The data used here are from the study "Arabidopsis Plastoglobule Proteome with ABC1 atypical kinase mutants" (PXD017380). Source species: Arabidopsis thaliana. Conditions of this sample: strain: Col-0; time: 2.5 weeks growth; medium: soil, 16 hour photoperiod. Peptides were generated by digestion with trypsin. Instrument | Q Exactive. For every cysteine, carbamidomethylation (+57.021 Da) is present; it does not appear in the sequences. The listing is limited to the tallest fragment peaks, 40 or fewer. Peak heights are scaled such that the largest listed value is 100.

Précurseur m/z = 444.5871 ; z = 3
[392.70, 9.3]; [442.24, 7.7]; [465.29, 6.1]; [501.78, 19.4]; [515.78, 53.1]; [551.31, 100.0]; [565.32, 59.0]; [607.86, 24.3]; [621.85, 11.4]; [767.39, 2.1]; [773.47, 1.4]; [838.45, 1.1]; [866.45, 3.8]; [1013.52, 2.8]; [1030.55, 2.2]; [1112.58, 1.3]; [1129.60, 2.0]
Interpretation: GDRGELRVFVIA
Conf.: 90%
Mods: none
Chemical formula: C59H98N18O17
Observed mass: 1330.739 Da
Ion assignments: 392.70 b7^2+ | 442.24 b8^2+ | 515.78 b9^2+ | 565.32 b10^2+ | 621.85 b11^2+ | 767.39 b7-NH3 | 866.45 b8-NH3 | 1013.52 b9-NH3 | 1030.55 b9 | 1112.58 b10-NH3 | 1129.60 b10